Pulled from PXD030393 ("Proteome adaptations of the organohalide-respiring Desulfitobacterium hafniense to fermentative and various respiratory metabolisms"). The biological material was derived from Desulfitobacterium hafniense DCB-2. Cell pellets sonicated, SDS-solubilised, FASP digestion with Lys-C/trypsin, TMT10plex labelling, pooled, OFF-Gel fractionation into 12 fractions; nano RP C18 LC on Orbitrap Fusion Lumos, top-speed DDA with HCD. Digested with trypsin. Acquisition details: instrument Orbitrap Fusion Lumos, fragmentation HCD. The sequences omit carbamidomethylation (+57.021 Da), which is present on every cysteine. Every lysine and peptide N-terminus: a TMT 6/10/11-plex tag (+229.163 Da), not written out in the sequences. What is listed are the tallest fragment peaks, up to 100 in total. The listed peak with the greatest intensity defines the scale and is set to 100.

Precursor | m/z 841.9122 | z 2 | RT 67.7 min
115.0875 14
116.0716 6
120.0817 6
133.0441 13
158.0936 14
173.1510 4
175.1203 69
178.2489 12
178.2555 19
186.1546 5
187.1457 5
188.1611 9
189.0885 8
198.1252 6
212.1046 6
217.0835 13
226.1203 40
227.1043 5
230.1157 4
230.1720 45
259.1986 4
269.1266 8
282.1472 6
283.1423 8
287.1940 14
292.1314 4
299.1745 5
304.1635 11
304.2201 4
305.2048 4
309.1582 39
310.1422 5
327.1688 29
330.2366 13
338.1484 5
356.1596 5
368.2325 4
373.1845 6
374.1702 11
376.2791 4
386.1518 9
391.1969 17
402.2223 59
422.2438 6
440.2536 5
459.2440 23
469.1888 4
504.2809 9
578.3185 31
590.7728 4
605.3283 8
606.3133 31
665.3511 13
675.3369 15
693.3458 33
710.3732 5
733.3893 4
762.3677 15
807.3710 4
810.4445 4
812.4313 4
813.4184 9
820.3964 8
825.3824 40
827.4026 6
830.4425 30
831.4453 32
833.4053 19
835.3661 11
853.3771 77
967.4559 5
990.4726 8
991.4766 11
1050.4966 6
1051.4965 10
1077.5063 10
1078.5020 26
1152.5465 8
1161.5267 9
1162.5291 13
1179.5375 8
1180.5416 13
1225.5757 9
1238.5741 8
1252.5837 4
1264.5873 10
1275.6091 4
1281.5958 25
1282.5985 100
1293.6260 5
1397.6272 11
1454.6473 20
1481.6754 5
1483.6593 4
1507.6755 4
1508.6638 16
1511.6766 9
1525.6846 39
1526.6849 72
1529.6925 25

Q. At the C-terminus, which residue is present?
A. Arginine, R.

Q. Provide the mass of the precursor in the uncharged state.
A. Mass (neutral) 1681.810 Da, computed as (m/z − 1.00728) × 2.

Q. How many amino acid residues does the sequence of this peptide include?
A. 13 residues in total.

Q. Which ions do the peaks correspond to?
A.
175.1203 → y_1 +R
304.1635 → y_2 +E
391.1969 → y_3 +S
504.2809 → y_4 +I
605.3283 → y_5 +T
733.3893 → y_6 +Q
830.4425 → y_7 +P
990.4726 → y_8 +C
1077.5063 → y_9 +S
1281.5958 → y_11 +GF
287.1940 → b_1 +G
402.2223 → b_2 +D
459.2440 → b_3 +G
606.3133 → b_4 +F
693.3458 → b_5 +S
853.3771 → b_6 +C
1179.5375 → b_9 +PQT
158.0936 → y_1-NH3
373.1845 → y_3-H2O
374.1702 → y_3-NH3
812.4313 → y_7-H2O
813.4184 → y_7-NH3
675.3369 → b_5-H2O
835.3661 → b_6-H2O
1161.5267 → b_9-H2O
259.1986 → a_1
578.3185 → a_4
665.3511 → a_5
825.3824 → a_6
292.1314 → internal GFS
309.1582 → internal PQT-H2O
327.1688 → internal PQT
386.1518 → internal CPQ
440.2536 → internal PQTI
120.0817 → imm F
133.0441 → imm C(cam)
230.1720 → tag ion
1162.5291 → b_9-H2O iso1

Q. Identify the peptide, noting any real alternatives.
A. GDGFSCPQTISER, probability 99%

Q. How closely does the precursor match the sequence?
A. Calc. m/z 841.9039, error +9.8 ppm.